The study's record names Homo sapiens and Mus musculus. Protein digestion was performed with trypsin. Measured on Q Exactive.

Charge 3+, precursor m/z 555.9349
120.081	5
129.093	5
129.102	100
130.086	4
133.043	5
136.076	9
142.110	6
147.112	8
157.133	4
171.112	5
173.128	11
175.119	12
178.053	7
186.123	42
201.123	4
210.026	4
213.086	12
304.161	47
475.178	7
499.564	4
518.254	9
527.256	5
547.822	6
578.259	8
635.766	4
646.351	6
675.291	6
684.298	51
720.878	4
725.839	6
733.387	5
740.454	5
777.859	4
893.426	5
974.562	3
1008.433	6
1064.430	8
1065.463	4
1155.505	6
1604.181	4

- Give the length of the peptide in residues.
  The peptide has 14 residues.

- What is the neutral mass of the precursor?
  1664.783 Da [(m/z − 1.00728) × 3].

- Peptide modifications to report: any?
  Yes. Modification(s): carbamidomethylation on C8.

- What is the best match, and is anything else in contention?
    LGKPDFDC[+57.0215]SKVDER (confident)

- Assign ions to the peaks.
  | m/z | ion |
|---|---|
| 684.298 | y11 2+ |
| 304.161 | y2 |
| 175.119 | y1 |
| 518.254 | y4 |
| 578.259 | y9 2+ |
| 475.178 | internal PDFD |
| 1155.505 | y9 |
| 646.351 | y5 |
| 675.291 | y11-H2O 2+ |
| 1008.433 | y8 |
| 133.043 | imm C(cam) |
| 171.112 | b2 |
| 120.081 | imm F |
| 733.387 | y6 |
| 893.426 | y7 |
| 635.766 | y10 2+ |